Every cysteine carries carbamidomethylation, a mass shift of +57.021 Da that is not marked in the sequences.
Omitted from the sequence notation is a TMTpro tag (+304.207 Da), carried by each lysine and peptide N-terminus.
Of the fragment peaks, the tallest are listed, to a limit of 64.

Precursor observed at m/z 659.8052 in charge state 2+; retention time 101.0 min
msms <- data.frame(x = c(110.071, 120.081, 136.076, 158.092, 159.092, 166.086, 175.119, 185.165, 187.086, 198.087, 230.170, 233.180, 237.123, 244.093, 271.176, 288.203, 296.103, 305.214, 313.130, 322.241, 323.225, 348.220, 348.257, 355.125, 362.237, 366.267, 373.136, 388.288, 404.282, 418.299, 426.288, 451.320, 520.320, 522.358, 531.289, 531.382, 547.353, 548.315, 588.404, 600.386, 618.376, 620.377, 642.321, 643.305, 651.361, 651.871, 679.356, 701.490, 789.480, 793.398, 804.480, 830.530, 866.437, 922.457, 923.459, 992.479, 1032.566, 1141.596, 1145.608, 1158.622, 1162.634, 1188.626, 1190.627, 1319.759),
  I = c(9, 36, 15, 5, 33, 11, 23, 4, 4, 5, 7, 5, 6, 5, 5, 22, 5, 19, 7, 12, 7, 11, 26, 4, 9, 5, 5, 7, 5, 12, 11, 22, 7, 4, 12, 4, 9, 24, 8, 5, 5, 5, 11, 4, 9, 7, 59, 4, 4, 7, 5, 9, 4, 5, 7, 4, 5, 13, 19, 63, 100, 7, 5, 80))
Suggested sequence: GWMWGCAF
Assignment confidence: confident
Modified residues: only the fixed ones; Theoretical neutral mass: 1317.5959 Da; Mass error: -0.1 ppm; Share of listed intensity explained: 25%; Bond coverage: 6 of 7; Precursor neutral mass: 1317.596 Da; Order not fixed by the main ion series: W4-G5
Ion assignments:
ion	m/z
F immonium	120.081
W immonium	159.092
y(1)	166.086
y(2)	237.123
cleaved tag	305.214
b(1)	362.237
a(2)	520.320
b(2)	548.315
a(3)	651.361
b(3)	679.356
b(5)	922.457

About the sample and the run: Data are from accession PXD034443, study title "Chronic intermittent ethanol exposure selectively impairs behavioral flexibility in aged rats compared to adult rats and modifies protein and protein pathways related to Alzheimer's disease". The sample was taken from Rattus norvegicus. The sample: material: hippocampus; time: aged (70 weeks old at start); tmt mix: ethanol gavage and water gavage rats; fraction: 18. The sample was digested using trypsin. Which instrument? Q Exactive HF.